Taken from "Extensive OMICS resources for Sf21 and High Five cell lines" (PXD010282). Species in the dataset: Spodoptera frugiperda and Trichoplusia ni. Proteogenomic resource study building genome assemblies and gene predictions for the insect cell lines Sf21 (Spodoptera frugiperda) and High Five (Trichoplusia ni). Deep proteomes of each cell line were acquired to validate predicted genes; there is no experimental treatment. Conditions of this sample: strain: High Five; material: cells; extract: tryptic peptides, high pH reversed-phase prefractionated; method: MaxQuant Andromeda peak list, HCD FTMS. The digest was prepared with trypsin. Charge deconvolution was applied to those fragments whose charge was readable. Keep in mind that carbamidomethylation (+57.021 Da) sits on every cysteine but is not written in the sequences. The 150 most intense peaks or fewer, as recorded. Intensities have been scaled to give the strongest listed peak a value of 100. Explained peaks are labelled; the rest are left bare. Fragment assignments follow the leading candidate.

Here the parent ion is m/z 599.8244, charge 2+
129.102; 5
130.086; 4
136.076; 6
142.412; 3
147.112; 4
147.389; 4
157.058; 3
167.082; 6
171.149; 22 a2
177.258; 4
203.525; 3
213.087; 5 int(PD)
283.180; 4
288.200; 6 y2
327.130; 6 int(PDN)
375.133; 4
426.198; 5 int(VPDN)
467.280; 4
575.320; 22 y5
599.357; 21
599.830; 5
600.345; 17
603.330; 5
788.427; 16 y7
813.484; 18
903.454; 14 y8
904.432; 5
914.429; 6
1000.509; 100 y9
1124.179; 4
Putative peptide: VVPDNVTGEIR - 0.99
PTMs: none
Molecular formula: C51H87N15O18
Theoretical neutral mass: 1197.6354 Da
Explained intensity: 59%
Bond coverage: 5 of 10
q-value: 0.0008
Protein: Uncharacterized protein LOC113493999 (LOC113493999, A0A7E5VI73)
Position in protein: 802-812
Observed mass: 1197.634 Da